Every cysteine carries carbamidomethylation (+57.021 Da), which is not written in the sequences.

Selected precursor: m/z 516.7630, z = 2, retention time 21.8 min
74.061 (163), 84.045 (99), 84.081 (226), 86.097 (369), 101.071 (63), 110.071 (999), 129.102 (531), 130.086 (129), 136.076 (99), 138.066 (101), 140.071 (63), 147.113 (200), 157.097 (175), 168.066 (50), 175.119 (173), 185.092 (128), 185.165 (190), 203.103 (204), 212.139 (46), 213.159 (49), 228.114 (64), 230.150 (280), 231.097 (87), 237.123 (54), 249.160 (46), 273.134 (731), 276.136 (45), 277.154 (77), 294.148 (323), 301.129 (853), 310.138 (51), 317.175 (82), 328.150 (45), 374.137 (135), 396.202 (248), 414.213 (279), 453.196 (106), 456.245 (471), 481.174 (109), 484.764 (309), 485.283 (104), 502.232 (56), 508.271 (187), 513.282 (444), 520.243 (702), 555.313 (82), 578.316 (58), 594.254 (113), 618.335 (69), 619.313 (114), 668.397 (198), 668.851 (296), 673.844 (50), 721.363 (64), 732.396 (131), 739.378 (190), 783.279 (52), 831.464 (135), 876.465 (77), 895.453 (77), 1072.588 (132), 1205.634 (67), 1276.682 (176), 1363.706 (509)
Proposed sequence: HYIVPEM[Oxidation]K - 99%
Formula: C47H73N11O13S | Precursor mass error: +0.4 ppm | Matched intensity: 71% | Bond coverage: 6 of 7 | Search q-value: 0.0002 | Observed mass: 1031.511 Da | Termini: one end was not made by the enzyme | Order taken from the database: P5-E6
Explained peaks:
immonium E-H2O 84.045
immonium K-NH3 84.081
immonium L/I 86.097
immonium H 110.071
y1-H2O 129.102
y1-NH3 130.086
immonium Y 136.076
y1 147.113
int IV-CO 185.165
int IV 213.159
y2-CH4SO 230.150
int YI-CO 249.160
a2 273.134
y2-H2O 276.136
int YI 277.154
y2 294.148
b2 301.129
int PEM[Oxidation] 374.137
b3-H2O 396.202
b3 414.213
y4-CH4SO 456.245
precursor-CH4SO^2 484.764
y4-H2O 502.232
b4 513.282
y4 520.243
y5-CH4SO 555.313
y5 619.313
y6-CH4SO 668.397
b6-H2O 721.363
y6 732.396
b6 739.378
y7-CH4SO 831.464
y7 895.453

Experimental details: The biological source of the sample is Sordaria macrospora. Sample details: strain: R19027 (wild type); genotype: wild type; genome: PRJNA391581; material: mycelium; time: 7 days; medium: BMM liquid medium; method: trypsin digestion, pH 8. Proteins were subjected to digestion with trypsin.